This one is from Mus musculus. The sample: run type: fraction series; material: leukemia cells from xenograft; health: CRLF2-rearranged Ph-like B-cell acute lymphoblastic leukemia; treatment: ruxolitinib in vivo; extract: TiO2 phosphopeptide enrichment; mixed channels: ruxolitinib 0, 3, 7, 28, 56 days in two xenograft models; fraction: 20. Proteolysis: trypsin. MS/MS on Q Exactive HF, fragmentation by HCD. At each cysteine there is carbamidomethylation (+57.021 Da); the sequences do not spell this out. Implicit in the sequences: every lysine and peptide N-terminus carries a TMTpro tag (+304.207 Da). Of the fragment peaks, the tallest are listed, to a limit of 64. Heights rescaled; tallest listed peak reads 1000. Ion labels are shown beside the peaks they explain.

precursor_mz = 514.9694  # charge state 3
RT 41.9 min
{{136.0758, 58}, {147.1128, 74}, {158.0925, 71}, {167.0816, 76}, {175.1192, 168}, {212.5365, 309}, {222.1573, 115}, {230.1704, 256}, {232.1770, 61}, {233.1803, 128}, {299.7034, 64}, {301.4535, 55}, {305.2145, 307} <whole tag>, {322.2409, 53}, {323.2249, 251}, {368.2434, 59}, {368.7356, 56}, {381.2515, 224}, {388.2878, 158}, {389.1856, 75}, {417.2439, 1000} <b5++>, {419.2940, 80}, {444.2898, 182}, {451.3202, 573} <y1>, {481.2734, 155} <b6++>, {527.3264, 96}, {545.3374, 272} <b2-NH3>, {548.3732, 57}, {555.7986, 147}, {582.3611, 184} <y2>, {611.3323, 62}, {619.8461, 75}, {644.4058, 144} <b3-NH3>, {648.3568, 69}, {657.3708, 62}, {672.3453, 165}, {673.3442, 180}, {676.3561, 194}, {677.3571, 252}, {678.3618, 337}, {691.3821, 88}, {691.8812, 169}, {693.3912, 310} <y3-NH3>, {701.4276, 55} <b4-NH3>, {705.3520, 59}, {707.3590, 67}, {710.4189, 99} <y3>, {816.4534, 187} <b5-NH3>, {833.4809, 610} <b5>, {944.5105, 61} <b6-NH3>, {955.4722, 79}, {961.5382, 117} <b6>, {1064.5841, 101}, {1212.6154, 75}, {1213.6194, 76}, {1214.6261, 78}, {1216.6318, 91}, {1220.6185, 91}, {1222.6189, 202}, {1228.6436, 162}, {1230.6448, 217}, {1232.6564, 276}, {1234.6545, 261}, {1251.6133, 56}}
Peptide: RTVGDQMK
Conf.: 90%
Modifications: only the fixed ones
Formula: C53[13C]14H117N15[15N]4O19S
Error: +1.2 ppm
Backbone bonds with an ion: 3 of 7
From protein: Pre-mRNA-processing factor 6 (Prpf6, Q91YR7)
Position in protein: 54-61
Taxon: Mus musculus
Observed mass: 1541.886 Da